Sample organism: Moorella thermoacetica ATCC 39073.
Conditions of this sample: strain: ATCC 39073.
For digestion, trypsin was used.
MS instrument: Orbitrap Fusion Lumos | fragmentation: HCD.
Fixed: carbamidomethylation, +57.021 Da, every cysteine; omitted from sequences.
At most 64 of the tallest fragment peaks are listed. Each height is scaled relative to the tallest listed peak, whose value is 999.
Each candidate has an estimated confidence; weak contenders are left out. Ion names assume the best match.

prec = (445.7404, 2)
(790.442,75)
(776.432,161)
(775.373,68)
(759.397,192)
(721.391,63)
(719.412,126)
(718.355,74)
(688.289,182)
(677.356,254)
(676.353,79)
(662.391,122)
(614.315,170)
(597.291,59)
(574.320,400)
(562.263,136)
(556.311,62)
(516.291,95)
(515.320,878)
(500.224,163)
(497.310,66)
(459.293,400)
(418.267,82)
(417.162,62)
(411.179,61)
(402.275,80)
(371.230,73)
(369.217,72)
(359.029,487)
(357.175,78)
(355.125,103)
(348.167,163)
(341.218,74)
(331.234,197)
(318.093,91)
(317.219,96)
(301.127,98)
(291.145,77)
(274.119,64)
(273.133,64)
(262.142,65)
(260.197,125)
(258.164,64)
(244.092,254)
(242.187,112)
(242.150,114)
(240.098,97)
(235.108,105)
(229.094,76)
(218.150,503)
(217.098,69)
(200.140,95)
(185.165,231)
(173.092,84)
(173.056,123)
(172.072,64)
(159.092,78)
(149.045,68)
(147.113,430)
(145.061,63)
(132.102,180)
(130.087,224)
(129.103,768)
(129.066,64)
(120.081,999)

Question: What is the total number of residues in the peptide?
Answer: The peptide has 10 residues.

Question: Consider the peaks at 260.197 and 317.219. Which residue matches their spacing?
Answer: Here the gap is 57.022, a match for glycine (G) with its residue mass of 57.021.

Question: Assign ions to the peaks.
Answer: y1+ +K (147.113), y2+ +L (260.197), y3+ +G (317.219), y4+ +T (418.267), y5+ +P (515.320), y5++ (258.164), y6+ +F (662.391), y7+ +G (719.412), y8+ +G (776.432), b3+ +GGG (172.072), b4+ +G (229.094), y1-H2O+ (129.103), y1-NH3+ (130.087), y5-H2O+ (497.310), internal PTGL (369.217), imm(F) (120.081)

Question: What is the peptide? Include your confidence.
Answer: GGGGFPTGLK [99%]
Likely co-fragmented peptide: LKEQDFDGAIAK, 3+, precursor 445.57. Ions: y2+ (218.150), b2+ (242.187), y3+ (331.234), b3+ (371.230), y4+ (402.275), y5+ (459.293), y6+ (574.320), b5+ (614.315), y7+ (721.391)